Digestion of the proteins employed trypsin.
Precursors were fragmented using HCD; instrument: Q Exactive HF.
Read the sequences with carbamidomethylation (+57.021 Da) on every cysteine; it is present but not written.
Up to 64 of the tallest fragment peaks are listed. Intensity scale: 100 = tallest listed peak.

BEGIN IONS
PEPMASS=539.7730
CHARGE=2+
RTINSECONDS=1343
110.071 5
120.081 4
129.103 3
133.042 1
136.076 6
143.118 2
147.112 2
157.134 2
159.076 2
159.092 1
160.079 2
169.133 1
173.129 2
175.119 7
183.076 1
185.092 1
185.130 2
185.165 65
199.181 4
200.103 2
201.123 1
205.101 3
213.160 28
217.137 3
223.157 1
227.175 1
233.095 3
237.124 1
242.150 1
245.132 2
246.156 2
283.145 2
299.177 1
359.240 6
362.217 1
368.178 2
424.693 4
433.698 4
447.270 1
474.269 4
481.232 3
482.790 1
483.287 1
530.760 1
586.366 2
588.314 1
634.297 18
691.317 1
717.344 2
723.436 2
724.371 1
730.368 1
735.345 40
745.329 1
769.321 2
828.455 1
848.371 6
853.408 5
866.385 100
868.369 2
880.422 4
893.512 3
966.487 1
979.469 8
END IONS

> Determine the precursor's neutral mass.
1077.531 Da, which is the difference m/z − 1.00728 multiplied by 2.

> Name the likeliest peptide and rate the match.
1) VIMTCDLAR, 0.99

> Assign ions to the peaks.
[(133.04, "Imm-C(cam)"), (157.13, "internal LA-CO"), (175.12, "y1"), (185.13, "internal LA"), (185.17, "a2"), (205.10, "internal MT-CO"), (213.16, "b2"), (217.14, "internal IM-CO"), (233.10, "internal MT"), (245.13, "internal IM"), (246.16, "y2"), (359.24, "y3"), (368.18, "y6++"), (424.69, "y7-H2O++"), (433.70, "y7++"), (474.27, "y4"), (481.23, "y8-H2O++"), (634.30, "y5"), (735.35, "y6"), (848.37, "y7-H2O"), (866.39, "y7"), (979.47, "y8")]

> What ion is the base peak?
m/z 866.385 is assigned as y7, that is, the last 7 residues (MTCDLAR), charge 1+.

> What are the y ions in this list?
y1, y2, y3, y4, y5, y6, y7 and y8.

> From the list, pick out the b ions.
b2.